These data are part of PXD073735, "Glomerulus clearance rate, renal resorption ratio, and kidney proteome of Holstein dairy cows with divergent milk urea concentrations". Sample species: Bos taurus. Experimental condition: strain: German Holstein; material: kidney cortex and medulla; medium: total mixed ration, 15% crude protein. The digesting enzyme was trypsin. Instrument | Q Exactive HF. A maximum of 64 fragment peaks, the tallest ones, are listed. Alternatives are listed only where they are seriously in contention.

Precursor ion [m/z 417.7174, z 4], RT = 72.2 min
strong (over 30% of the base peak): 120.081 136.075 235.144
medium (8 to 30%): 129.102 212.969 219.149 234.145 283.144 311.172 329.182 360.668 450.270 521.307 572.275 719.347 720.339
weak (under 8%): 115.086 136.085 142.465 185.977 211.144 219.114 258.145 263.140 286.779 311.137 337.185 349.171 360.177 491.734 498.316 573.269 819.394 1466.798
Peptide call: EKPLAFYVFSHN[+0.9840]SK, highly likely, 95%
Formula: C79H114N18O22
Calculated mass: 1666.8355 Da
Error: +3.0 ppm
Bond coverage: 7 of 13
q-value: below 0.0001
Source protein: Aldehyde dehydrogenase family 3 member A2 (ALDH3A2, A0A3Q1LJ52)
Protein positions: 401-414
Annotated peaks:
imm(F): 120.081
y1-H2O: 129.102
imm(Y): 136.075
PL internal: 211.144
AF internal: 219.114
y2: 234.145
YV-CO internal: 235.144
b2: 258.145
YV internal: 263.140
FY-CO internal: 283.144
FY internal: 311.137
b3-H2O: 337.185
y3: 349.171
y6^2: 360.668
b4-H2O: 450.270
y8^2: 491.734
b5-H2O: 521.307
y5: 573.269
y6: 720.339
y7: 819.394